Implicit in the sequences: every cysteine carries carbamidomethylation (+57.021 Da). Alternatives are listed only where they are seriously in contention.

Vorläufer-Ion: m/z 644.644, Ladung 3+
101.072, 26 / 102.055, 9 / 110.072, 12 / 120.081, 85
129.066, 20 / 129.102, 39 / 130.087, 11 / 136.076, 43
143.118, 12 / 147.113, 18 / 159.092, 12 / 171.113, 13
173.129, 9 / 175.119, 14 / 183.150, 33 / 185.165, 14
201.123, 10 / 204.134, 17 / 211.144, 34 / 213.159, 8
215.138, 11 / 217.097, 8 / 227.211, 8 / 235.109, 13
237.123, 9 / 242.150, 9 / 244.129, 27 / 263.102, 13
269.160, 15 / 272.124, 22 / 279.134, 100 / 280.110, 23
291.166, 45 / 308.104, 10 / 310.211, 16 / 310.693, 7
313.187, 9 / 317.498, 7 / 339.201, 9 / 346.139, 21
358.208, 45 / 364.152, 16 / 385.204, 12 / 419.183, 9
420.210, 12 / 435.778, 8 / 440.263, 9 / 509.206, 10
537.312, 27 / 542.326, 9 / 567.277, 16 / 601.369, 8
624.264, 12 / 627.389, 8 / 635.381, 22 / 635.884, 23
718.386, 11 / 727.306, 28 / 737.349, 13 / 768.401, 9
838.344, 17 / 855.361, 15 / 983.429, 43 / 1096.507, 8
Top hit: FDTYPIVLGAQCFESGK, probability 99%
Mods: only the fixed ones
Share of listed intensity explained: 47%
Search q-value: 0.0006
Peak labels: imm. Q at 101.072 | imm. E at 102.055 | imm. F at 120.081 | y1-H2O at 129.102 | y1-NH3 at 130.087 | imm. Y at 136.076 | y1 at 147.113 | y2 at 204.134 | a2 at 235.109 | int LGA at 242.150 | b2 at 263.102 | y3 at 291.166 | int PIV at 310.211 | b3-H2O at 346.139 | b3 at 364.152 | y7-H2O++ at 419.183 | y4 at 420.210 | b4-H2O at 509.206 | y5 at 567.277 | b5 at 624.264 | y6 at 727.306 | b6 at 737.349 | y7-NH3 at 838.344 | y7 at 855.361 | y9 at 983.429 | y10 at 1096.507

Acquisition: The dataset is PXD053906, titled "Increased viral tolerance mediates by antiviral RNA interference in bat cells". The analysed material came from Pteropus alecto. The sample: strain: PaKi (bat kidney cell line); material: cell lysate immunoprecipitate; treatment: Sindbis virus (SINV-GFP) infection; dose: MOI 0.5; time: 24 h post infection; extract: IgG control pull-down. Digestion: trypsin. Fragment spectra were generated by HCD and measured on Q Exactive HF.